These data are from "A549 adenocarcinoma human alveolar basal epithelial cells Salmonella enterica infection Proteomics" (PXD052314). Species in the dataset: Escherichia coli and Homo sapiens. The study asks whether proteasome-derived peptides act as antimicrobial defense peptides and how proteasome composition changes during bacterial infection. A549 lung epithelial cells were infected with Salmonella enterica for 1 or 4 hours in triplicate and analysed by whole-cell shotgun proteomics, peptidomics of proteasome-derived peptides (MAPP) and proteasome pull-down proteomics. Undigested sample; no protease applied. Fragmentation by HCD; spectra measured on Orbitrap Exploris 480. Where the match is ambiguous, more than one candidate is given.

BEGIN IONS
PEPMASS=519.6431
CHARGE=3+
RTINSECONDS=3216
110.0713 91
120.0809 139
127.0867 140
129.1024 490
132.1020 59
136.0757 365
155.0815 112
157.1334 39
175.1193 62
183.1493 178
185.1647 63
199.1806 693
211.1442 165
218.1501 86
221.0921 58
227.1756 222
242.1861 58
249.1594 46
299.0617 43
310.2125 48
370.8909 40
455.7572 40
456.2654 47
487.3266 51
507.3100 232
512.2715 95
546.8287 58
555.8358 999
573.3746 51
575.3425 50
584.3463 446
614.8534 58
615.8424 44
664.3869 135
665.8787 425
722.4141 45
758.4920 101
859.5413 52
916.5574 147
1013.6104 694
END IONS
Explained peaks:
mz,ion
127.0867,GP-CO internal
136.0757,imm Y
155.0815,GP internal
175.1193,y1+
199.1806,a2+
221.0921,YG internal
227.1756,b2+
507.3100,y10++
546.8287,y11-H2O++
555.8358,y11++
573.3746,y5+
575.3425,y12-H2O++
584.3463,y12++
665.8787,y13++
722.4141,y14++
758.4920,y7+
859.5413,y8+
916.5574,y9+
1013.6104,y10+
Peptide: LLYGPPGTGKTLLAR, 50% / LLYGPPGTGKTLIAR, 50%
I/L variants: identical fragment masses.
Observed mass: 1555.907 Da